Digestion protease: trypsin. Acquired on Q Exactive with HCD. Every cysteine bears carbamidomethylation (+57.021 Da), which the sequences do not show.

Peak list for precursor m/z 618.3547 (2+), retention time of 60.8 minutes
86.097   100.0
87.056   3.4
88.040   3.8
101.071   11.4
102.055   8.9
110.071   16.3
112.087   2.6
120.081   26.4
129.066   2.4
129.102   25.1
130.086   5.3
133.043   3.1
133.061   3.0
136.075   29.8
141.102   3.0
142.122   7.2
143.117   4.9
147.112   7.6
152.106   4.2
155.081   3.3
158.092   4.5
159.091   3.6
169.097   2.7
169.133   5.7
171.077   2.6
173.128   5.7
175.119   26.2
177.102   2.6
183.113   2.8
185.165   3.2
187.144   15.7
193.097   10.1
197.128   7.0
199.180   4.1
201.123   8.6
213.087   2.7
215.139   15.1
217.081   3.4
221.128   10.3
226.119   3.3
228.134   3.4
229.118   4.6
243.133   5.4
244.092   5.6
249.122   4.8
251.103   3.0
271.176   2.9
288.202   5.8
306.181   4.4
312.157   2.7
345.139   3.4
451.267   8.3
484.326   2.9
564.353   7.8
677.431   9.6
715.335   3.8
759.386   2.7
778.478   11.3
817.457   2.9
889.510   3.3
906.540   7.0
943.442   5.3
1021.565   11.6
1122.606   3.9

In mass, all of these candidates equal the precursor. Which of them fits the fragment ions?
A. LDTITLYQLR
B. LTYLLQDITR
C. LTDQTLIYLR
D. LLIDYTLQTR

Candidate C.

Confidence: 0.99
Peak labels:
86.097 → L/I immonium
88.040 → D immonium
101.071 → Q immonium
112.087 → R-NH3 immonium
136.075 → Y immonium
158.092 → y(1)-NH3
175.119 → y(1)
187.144 → a(2)
197.128 → b(2)-H2O
215.139 → b(2)
217.081 → int. TD
244.092 → int. DQ
271.176 → y(2)-NH3
288.202 → y(2)
312.157 → b(3)-H2O
345.139 → int. TDQ
451.267 → y(3)
564.353 → y(4)
677.431 → y(5)
778.478 → y(6)
889.510 → y(7)-NH3
906.540 → y(7)
1021.565 → y(8)
1122.606 → y(9)